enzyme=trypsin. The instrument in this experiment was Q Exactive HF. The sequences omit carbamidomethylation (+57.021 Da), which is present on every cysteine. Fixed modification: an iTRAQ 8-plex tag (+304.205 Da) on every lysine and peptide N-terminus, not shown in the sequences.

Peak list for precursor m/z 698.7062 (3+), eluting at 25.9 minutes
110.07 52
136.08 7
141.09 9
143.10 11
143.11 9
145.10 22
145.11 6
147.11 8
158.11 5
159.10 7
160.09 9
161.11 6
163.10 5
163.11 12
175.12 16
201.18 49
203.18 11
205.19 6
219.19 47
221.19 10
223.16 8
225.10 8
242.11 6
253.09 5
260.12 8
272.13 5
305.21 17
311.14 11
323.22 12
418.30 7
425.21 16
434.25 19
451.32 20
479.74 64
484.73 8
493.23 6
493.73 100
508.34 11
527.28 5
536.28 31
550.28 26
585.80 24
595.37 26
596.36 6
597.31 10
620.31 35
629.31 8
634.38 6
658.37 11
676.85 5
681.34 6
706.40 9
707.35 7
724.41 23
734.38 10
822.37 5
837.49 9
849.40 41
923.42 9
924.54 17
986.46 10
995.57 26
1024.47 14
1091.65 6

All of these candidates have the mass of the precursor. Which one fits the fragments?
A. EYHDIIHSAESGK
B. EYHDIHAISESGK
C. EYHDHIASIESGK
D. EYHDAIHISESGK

Option C. Count of matched b and y ions: 9 for A, 13 for B, 17 for C and 11 for D.

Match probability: 99%
Peak assignments:
110.07	Imm-H
136.08	Imm-Y
305.21	tag ion
425.21	b4^2
434.25	b1
451.32	y1
484.73	b5-H2O^2
493.73	b5^2
508.34	y2
550.28	b6^2
585.80	b7^2
595.37	y3
597.31	b2
620.31	b8-H2O^2
629.31	b8^2
676.85	b9-H2O^2
724.41	y4
734.38	b3
837.49	y5
849.40	b4
924.54	y6
986.46	b5
995.57	y7